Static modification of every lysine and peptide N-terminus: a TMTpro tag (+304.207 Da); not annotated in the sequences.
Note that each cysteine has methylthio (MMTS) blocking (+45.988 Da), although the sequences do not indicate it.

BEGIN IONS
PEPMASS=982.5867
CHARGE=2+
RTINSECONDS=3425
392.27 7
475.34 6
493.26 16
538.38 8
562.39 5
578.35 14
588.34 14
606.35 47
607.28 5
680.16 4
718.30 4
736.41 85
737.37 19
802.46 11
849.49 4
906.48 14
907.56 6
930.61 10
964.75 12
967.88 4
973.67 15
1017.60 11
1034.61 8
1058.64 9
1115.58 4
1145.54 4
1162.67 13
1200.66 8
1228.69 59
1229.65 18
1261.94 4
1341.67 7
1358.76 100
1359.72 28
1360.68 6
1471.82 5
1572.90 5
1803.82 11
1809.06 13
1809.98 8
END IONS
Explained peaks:
538.38,y2 +SK
736.41,y4 +PT
849.49,y5 +L
906.48,y6 +G
1034.61,y7 +Q
1162.67,y8 +Q
1358.76,y10 +PV
680.16,y10^2+
1471.82,y11 +I
1572.90,y12 +T
392.27,b1 +S
493.26,b2 +T
606.35,b3 +I
802.46,b5 +PV
930.61,b6 +Q
1058.64,b7 +Q
1115.58,b8 +G
1228.69,b9 +L
718.30,y4-H2O
1017.60,y7-NH3
1145.54,y8-NH3
1341.67,y10-NH3
475.34,b2-H2O
588.34,b3-H2O
578.35,a3
1200.66,a9
973.67,precursor-H2O^2+
607.28,b3 13C
737.37,y4 13C
907.56,y6 13C
1229.65,b9 13C
1359.72,y10 13C
Possible identities:
1. STIPVQQGLPTSK (prob. 99%)
Mods: only the fixed ones
Chemical formula: C75[13C]14H152N18[15N]4O26
Calculated mass: 1963.1599 Da
Precursor mass error: -0.5 ppm
Explained intensity: 90%
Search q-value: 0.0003
Precursor neutral mass: 1963.159 Da
Order taken from the database: P4-V5, P10-T11, S12-K13

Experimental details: The sample under study is from Homo sapiens. Sample conditions: strain: neuroblastoma cell line expressing inducible ALK-BirA*; material: cells; extract: streptavidin pull-down of biotinylated proteins. Digestion was done with trypsin. Peptides were fragmented with CID and the spectra were recorded on Orbitrap Fusion Lumos. Expect fragment mass errors of up to 0.5 m/z.